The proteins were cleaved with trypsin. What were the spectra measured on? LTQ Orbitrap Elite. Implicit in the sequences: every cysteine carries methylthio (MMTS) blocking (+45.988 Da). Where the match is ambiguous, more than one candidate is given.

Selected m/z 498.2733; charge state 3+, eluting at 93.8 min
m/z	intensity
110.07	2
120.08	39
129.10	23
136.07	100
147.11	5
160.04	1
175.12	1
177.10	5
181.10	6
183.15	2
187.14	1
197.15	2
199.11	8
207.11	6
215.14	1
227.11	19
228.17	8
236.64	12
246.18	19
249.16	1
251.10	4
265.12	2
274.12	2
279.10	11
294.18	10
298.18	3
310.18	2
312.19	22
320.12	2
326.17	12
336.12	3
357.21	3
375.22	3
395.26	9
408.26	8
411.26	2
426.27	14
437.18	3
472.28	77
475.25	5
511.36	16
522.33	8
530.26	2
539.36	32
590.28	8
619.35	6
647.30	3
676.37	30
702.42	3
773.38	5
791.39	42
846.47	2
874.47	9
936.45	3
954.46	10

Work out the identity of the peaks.
y1 +K at 147.11, y2 +V at 246.18, y3 +E at 375.22, y4 +P at 472.28, y4^2+ at 236.64, y5 +F at 619.35, y5^2+ at 310.18, y6 +G at 676.37, y7 +D at 791.39, y8 +Y at 954.46, b2 +KV at 228.17, b4 +PT at 426.27, b5 +L at 539.36, b6 +Y at 702.42, b8 +DG at 874.47, y1-18 at 129.10, y3-18 at 357.21, y7-18 at 773.38, y8-18 at 936.45, b4-18 at 408.26, b5-17 at 522.33, a5 at 511.36, a8 at 846.47, internal TL-28 at 187.14, internal PT at 199.11, internal TL at 215.14, internal YD-28 at 251.10, internal YD at 279.10, internal PTL-18 at 294.18, internal VPT at 298.18, internal PTL at 312.19, internal DGF at 320.12, internal PEV at 326.17, internal YDG at 336.12, internal PTLY at 475.25, internal PTLYD at 590.28, internal PTLYDG at 647.30, imm. F at 120.08, imm. Y at 136.07

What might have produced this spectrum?
1. KVPTLYDGFPEVK (firm)

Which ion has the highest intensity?
The ion observed at m/z 136.07 is imm. Y. It represents the immonium ion of tyrosine.

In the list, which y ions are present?
y1, y2, y3, y4, y5, y6, y7 and y8.

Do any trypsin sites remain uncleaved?
1: after K1.